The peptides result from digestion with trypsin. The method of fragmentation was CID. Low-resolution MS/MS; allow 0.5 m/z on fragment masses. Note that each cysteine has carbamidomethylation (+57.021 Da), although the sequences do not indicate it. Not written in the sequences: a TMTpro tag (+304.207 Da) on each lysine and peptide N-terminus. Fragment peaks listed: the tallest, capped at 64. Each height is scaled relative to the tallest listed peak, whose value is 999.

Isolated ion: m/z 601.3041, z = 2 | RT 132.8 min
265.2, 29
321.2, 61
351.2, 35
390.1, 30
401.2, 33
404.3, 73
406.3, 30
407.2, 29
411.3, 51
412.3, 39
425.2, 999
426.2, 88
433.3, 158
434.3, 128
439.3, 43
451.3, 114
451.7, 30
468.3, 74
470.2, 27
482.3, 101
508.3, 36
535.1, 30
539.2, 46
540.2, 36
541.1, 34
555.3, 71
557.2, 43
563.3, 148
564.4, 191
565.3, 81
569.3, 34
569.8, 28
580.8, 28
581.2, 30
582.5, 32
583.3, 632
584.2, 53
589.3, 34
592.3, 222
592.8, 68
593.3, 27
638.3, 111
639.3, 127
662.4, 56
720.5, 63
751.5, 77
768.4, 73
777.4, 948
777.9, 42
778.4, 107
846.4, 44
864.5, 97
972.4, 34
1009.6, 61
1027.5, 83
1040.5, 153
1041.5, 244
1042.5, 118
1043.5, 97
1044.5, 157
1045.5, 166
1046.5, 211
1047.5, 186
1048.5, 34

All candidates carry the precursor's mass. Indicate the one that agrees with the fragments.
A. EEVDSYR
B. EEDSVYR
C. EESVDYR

EEVDSYR, choice A. Matched b and y ions: 10 for A, 6 for B and 6 for C.

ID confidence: 99%
Ion assignments: {"425.2": "y3", "639.3": "y5", "768.4": "y6", "434.3": "b1", "563.3": "b2", "662.4": "b3", "777.4": "b4", "864.5": "b5", "1027.5": "b6", "321.2": "y2-NH3", "846.4": "b5-H2O", "1009.6": "b6-H2O", "406.3": "a1", "592.3": "p-H2O++", "426.2": "y3 13C"}